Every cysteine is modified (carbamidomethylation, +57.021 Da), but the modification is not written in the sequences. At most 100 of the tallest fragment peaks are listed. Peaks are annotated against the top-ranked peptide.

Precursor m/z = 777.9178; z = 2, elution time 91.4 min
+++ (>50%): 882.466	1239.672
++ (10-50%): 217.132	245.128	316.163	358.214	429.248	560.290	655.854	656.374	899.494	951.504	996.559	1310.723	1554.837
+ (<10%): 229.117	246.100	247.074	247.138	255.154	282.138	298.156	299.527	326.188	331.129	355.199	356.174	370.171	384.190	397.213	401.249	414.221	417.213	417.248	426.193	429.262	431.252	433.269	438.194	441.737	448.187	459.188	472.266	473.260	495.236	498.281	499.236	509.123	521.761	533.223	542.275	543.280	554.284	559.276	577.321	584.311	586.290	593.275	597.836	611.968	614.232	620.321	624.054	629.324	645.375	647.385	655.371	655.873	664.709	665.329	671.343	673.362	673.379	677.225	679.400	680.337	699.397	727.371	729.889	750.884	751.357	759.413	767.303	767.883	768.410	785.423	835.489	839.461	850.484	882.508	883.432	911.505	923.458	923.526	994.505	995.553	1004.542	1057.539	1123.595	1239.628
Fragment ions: {"543.28": "y5", "656.37": "y6 +I", "785.42": "y7 +E", "882.47": "y8 +P", "441.74": "y8²⁺", "995.55": "y9 +L", "498.28": "y9²⁺", "1239.67": "y11 +PF", "1310.72": "y12 +A", "655.85": "y12²⁺", "245.13": "b2 +PF", "316.16": "b3 +A", "560.29": "b5 +PF", "673.38": "b6 +L", "384.19": "y3-NH3", "298.16": "b3-H2O", "542.28": "b5-H2O", "655.37": "b6-H2O", "217.13": "a2", "645.38": "a6", "1554.84": "precursor", "358.21": "internal-PFL", "429.25": "internal-APFL", "584.31": "internal-PFLPE"}
Likeliest peptide: PFAPFLPEIAAPER
Posterior probability: 0.99
Formula: C75H111N17O19 | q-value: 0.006 | Protein's organism: Schizosaccharomyces pombe

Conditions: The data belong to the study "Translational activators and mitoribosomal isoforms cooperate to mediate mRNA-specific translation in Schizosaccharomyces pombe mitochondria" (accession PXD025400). In terms of species, the sample is from Schizosaccharomyces pombe 927. Sample details: material: mitochondria; extract: anti-cMyc immunoprecipitate. The proteins had been digested by trypsin. Data were collected on timsTOF Pro.